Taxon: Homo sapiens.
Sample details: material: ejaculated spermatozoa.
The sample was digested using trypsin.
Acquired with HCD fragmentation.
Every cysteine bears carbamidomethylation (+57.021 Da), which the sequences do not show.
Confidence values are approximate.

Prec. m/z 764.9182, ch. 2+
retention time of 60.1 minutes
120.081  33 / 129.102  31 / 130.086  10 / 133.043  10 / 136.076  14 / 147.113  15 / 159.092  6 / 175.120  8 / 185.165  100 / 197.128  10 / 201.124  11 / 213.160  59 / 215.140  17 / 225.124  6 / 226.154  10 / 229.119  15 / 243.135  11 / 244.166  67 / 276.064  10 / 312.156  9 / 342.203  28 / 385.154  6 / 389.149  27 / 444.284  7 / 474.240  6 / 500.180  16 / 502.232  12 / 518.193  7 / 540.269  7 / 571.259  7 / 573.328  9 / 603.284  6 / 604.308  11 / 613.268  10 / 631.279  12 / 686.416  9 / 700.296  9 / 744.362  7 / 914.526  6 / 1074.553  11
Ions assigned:
147.113: y(1) +K
244.166: y(2) +P
444.284: y(4) +SI
573.328: y(5) +E
686.416: y(6) +I
914.526: y(8) +DL
1074.553: y(9) +C
213.160: b(2) +LV
342.203: b(3) +E
129.102: y(1)-H2O
130.086: y(1)-NH3
226.154: y(2)-H2O
185.165: a(2)
201.124: int. SI
215.140: int. EL-CO
225.124: int. EL-H2O
229.119: int. VE
243.135: int. EL
276.064: int. CD
389.149: int. LCD
502.232: int. VELC
518.193: int. ELCD
133.043: imm(C(cam))
Candidates, best first:
- LVELCDLIESIPK: firm
Modified residues: only the fixed ones | Elemental formula: C68H117N15O22S | Calculated monoisotopic mass: 1527.8218 Da | Precursor error: +0.0 ppm | Protein match: Coiled-coil domain-containing protein 38 (CCDC38, Q502W7) | Precursor neutral mass: 1527.822 Da | Residues whose order the peaks leave open: L1-V2, D6-L7, S10-I11